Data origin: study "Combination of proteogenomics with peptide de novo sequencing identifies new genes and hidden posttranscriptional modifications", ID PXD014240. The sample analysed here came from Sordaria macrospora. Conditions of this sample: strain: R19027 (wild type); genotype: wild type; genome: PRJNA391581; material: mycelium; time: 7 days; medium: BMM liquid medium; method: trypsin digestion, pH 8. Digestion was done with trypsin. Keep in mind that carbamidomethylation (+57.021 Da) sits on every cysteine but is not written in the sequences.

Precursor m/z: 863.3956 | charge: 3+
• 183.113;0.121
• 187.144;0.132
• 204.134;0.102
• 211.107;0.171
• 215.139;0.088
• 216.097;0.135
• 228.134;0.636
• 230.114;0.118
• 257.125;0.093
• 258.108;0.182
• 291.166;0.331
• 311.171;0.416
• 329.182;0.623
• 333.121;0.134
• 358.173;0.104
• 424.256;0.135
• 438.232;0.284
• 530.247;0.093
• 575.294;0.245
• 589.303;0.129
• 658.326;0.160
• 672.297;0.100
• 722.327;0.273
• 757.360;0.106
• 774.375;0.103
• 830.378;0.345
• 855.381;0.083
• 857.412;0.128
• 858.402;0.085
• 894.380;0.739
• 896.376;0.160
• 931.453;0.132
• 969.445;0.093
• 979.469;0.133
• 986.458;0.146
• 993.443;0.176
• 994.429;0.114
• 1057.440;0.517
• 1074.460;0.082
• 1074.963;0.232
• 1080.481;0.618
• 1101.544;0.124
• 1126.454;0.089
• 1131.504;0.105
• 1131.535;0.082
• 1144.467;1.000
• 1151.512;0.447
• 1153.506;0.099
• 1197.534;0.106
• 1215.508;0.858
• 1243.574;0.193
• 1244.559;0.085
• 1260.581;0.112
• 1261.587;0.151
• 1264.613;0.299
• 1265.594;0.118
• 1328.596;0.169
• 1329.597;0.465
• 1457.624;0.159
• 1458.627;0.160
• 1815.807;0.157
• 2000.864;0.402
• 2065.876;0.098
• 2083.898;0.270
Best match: LNTLM[Oxidation]GQTQQELASYGDM[Oxidation]HFSGK
Chance of being right: 99%
Precursor error: -1.3 ppm; Explained intensity: 71%; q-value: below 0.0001; Protein: dynamin GTPase (SMACR_08468, A0A8S8ZH50); Position in protein: 320-342; Organism: Sordaria macrospora; Observed mass: 2587.165 Da
Peak identities: 187.144 = int. TL-CO, 204.134 = y2, 211.107 = b2-NH3, 215.139 = int. TL, 216.097 = int. NT, 228.134 = b2, 230.114 = int. QT, 257.125 = int. QQ, 258.108 = int. QE, 291.166 = y3, 311.171 = b3-H2O, 329.182 = b3, 333.121 = int. M[Oxidation]GQ, 358.173 = int. QTQ, 424.256 = b4-H2O, 438.232 = y4, 575.294 = y5, 589.303 = b5, 658.326 = y6-CH4SO, 722.327 = y6, 757.360 = b7-NH3, 774.375 = b7, 830.378 = y8-CH4SO, 857.412 = b8-H2O, 858.402 = b8-NH3, 894.380 = y8, 986.458 = b9-NH3, 993.443 = y9-CH4SO, 1057.440 = y9, 1126.454 = y10-H2O, 1131.535 = b10, 1144.467 = y10, 1151.512 = y11-CH4SO, 1215.508 = y11, 1243.574 = b11-NH3, 1260.581 = b11, 1261.587 = b11 isotope, 1328.596 = y12, 1457.624 = y13, 1458.627 = y13 isotope